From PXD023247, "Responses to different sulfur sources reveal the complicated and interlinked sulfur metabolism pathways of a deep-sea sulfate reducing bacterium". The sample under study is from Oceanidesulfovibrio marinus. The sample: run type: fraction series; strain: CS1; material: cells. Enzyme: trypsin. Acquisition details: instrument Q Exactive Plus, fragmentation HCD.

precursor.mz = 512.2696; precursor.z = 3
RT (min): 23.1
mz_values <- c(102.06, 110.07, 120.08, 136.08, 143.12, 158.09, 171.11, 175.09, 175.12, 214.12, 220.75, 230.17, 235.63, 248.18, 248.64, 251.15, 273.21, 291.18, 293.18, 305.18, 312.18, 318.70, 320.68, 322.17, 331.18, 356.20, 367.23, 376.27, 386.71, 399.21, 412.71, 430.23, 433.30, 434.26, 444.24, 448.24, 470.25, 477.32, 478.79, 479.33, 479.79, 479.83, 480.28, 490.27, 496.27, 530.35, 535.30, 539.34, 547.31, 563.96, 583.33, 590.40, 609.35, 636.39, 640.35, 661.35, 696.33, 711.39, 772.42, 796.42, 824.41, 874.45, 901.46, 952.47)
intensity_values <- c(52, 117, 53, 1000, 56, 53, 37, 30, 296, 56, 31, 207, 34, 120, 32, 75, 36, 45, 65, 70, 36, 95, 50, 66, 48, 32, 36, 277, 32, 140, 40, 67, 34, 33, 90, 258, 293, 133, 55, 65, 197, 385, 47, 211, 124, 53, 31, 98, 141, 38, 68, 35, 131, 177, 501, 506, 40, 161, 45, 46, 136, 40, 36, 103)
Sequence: [+229.1629]-W[+31.9898]VNYAGLASHR, good
PTMs: a TMT 6/10/11-plex tag on the N-terminus and dioxidation on W1; Formula: C66[13C]4H104N19[15N]O19; Monoisotopic mass: 1533.7891 Da; Mass error: -1.4 ppm; Matched intensity: 57%; Measured neutral mass: 1533.787 Da
Ions assigned: 175.12 is y(1), 312.18 is y(2), 399.21 is y(3), 470.25 is y(4), 235.63 is y(4)++, 583.33 is y(5), 640.35 is y(6), 320.68 is y(6)++, 711.39 is y(7), 356.20 is y(7)++, 874.45 is y(8), 448.24 is b(1), 547.31 is b(2), 661.35 is b(3), 824.41 is b(4), 952.47 is b(6), 158.09 is y(1)-NH3, 796.42 is a(4), 143.12 is internal GL-CO, 171.11 is internal GL, 214.12 is internal VN, 110.07 is immonium H, 136.08 is immonium Y, 230.17 is cleaved tag